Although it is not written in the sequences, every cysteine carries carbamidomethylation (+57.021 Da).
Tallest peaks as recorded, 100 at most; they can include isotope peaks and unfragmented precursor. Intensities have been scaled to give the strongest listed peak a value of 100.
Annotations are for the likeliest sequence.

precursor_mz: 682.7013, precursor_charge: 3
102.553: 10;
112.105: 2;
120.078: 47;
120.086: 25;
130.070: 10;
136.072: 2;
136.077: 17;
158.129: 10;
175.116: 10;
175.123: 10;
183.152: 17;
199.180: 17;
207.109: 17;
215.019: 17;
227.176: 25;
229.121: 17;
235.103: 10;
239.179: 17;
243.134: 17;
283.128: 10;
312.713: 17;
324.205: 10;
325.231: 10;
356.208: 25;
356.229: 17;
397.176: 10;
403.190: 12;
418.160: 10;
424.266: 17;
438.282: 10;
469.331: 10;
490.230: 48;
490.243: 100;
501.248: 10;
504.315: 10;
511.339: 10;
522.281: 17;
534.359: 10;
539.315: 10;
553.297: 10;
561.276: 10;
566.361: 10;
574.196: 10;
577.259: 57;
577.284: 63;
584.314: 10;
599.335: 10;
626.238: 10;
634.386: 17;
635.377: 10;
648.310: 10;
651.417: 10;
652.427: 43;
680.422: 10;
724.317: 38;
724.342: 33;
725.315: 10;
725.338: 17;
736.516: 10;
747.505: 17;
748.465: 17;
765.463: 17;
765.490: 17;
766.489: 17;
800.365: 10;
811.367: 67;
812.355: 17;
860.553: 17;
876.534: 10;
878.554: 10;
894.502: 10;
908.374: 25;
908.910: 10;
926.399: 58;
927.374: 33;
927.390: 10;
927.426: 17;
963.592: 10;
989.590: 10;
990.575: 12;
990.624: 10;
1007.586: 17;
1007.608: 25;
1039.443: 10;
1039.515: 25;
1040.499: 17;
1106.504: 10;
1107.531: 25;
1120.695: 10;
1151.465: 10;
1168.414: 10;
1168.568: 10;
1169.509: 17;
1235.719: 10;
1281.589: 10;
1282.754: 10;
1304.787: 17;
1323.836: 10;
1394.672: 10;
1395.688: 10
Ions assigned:
y1 +R: 175.116
y3 +NN: 403.190
y4 +S: 490.243
y5 +S: 577.259
y6 +F: 724.342
y7 +S: 811.367
y8 +D: 926.399
y9 +I: 1039.515
y10 +E: 1168.568
y11 +L: 1281.589
y12 +L: 1394.672
b2 +LL: 227.176
b5 +TNP: 539.315
b6 +I: 652.427
b7 +L: 765.490
b8 +L: 878.554
b9 +E: 1007.608
b10 +I: 1120.695
b11 +D: 1235.719
y7-H2O²⁺: 397.176
y8-H2O: 908.374
y10-NH3: 1151.465
b4-H2O: 424.266
b5-NH3: 522.281
b6-H2O: 634.386
b6-NH3: 635.377
b7-H2O: 747.505
b7-NH3: 748.465
b8-H2O: 860.553
b9-H2O: 989.590
b9-NH3: 990.575
b12-H2O: 1304.787
a2: 199.180
int. SF-CO: 207.109
int. ID: 229.121
int. SF: 235.103
int. LE: 243.134
int. PILLE: 566.361
imm. F: 120.078
y6 isotope: 725.338
b7 isotope: 766.489
y8 isotope: 927.390
y12 isotope: 1395.688
Possible peptides: {"LLTNPILLEIDSFSSNNR": "high, 99%"}
PTMs: none; Theoretical neutral mass: 2045.0793 Da; Error: +1.3 ppm; Explained intensity: 53%; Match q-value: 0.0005; Measured neutral mass: 2045.082 Da; Order taken from the database: T3-P5

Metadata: The sample is from Vitis vinifera. The sample: material: leaf apoplastic fluid; extract: apoplastic proteins, methanol/ammonium acetate precipitated, in-gel trypsin digest. Proteolysis: trypsin. The peptides were measured on TripleTOF 6600.